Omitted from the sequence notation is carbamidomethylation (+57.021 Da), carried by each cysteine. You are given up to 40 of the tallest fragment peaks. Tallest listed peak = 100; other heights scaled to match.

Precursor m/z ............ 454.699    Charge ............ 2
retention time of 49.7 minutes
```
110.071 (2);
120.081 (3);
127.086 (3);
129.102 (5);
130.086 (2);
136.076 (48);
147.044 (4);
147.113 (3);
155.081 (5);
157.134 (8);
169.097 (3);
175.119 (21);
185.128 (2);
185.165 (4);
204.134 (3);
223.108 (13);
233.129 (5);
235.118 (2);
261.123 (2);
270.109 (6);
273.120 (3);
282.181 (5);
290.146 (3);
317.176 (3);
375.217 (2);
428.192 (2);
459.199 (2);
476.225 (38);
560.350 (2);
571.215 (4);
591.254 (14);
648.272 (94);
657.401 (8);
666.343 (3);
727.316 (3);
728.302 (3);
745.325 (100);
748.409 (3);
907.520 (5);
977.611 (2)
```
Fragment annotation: 175.119 y1 +R; 290.146 y2 +D; 476.225 y3 +W; 591.254 y4 +D; 648.272 y5 +G; 745.325 y6 +P; 261.123 b2 +YP; 273.120 y2-NH3; 459.199 y3-NH3; 727.316 y6-H2O; 728.302 y6-NH3; 233.129 a2; 127.086 int. PG-CO; 155.081 int. PG; 270.109 int. PGD; 571.215 int. PGDWD; 136.076 immonium Y
Plausible peptides: {"YPGDWDR": 0.99}
Modifications: none; Molecular formula: C41H53N11O13; Calculated mass: 907.3824 Da; Cleavages seen: 6 of 6; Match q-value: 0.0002; Protein match: Alpha-1,4 glucan phosphorylase (g.41785, A0A1B6EN98)

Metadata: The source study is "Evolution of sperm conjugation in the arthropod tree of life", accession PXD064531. The sample: organism: Cuerna striata; material: spermatostyles (pooled from several males); extract: SDS-PAGE gel slice, in-gel tryptic digest; fraction: gel slice 2. Digestion of the proteins employed trypsin. MS/MS acquired on Orbitrap Fusion Lumos.